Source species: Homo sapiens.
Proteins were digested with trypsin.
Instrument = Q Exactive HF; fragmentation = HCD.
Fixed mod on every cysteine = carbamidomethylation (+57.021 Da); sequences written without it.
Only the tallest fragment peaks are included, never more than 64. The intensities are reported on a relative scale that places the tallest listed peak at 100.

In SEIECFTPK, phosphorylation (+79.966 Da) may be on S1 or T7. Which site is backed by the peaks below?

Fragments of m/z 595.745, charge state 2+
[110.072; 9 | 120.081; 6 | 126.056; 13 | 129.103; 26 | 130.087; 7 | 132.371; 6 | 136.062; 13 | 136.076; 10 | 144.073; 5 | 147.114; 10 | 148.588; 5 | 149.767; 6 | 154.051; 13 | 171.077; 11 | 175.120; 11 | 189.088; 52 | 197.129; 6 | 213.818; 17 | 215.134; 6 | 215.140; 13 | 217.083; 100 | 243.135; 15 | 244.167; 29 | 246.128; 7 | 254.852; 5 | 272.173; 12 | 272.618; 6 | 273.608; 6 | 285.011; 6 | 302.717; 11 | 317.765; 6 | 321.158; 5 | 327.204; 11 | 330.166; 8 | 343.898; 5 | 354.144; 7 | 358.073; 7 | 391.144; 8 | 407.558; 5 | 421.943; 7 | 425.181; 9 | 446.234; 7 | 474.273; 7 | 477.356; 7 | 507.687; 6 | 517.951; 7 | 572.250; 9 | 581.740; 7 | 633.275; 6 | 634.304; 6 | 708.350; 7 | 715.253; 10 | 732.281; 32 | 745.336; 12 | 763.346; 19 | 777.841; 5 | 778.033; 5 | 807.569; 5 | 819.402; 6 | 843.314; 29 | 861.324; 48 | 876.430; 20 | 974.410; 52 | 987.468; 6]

b2 at 217.083, y6 at 861.324 and y7 at 974.410 can be matched with the modification on T7, but not with it on S1. The location is T7: SEIECFT[+79.9663]PK.

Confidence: 0.99
What each peak is: {"147.11": "y1", "244.17": "y2", "425.18": "y3", "572.25": "y4", "732.28": "y5", "861.32": "y6", "974.41": "y7", "217.08": "b2", "330.17": "b3", "129.10": "y1-H2O", "130.09": "y1-NH3", "327.20": "y3-H3PO4", "474.27": "y4-H3PO4", "634.30": "y5-H3PO4", "715.25": "y5-NH3", "763.35": "y6-H3PO4", "843.31": "y6-H2O", "876.43": "y7-H3PO4", "189.09": "a2", "215.14": "EI-CO internal", "243.14": "EI internal", "120.08": "imm. F"}